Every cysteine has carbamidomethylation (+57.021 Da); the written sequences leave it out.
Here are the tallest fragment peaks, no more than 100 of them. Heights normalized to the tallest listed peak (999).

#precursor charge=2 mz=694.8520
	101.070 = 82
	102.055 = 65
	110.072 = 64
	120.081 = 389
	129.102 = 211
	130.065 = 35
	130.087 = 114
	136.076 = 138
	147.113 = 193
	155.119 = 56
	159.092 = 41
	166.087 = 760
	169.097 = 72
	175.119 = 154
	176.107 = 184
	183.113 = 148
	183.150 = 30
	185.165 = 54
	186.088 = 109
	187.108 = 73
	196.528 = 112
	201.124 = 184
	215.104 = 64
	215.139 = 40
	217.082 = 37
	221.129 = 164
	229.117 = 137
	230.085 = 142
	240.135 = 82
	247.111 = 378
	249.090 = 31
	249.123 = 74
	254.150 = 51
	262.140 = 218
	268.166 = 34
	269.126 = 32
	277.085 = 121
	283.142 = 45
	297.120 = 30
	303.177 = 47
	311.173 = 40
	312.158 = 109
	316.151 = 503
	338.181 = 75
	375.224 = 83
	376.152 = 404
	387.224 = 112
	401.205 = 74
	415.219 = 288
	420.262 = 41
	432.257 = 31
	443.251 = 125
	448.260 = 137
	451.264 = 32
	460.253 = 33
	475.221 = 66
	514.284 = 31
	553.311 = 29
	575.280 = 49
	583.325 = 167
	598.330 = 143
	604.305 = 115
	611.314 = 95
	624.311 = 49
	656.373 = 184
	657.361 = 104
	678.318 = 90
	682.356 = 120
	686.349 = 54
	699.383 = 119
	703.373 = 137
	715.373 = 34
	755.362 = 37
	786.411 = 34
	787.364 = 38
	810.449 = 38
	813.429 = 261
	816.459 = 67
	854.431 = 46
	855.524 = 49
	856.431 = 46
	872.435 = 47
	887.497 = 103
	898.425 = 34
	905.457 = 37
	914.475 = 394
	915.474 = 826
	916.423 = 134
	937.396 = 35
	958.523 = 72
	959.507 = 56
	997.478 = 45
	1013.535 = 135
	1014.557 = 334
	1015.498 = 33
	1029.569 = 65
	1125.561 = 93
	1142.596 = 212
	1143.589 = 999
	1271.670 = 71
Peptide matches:
1. VM[Oxidation]EVTSQFLYR, 90%
Modifications: oxidation on M2
Chemical formula: C62H97N15O19S
Theoretical neutral mass: 1387.6806 Da
Precursor error: +6.4 ppm
Matched intensity: 24%
Bonds covered: 8 of 10
Protein's organism: Sordaria macrospora
Ions assigned: b3 at 376.152, y7 at 914.475, immonium F at 120.081, b2 at 247.111, y6 at 813.429, y9 at 1142.596, y1 at 175.119, b2-CH4SO at 183.113, y4 at 598.330, immonium Y at 136.076, y8 at 1013.535, y9-NH3 at 1125.561, immonium Q at 101.070, y2 at 338.181, b4 at 475.221, immonium E at 102.055, y3 at 451.264

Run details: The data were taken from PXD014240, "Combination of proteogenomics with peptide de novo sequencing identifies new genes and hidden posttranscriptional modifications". This one is from Sordaria macrospora. Sample details: strain: R19027 (wild type); genotype: wild type; genome: PRJNA391581; material: mycelium; time: 7 days; medium: BMM liquid medium; method: trypsin digestion, pH 8. For digestion, trypsin was used.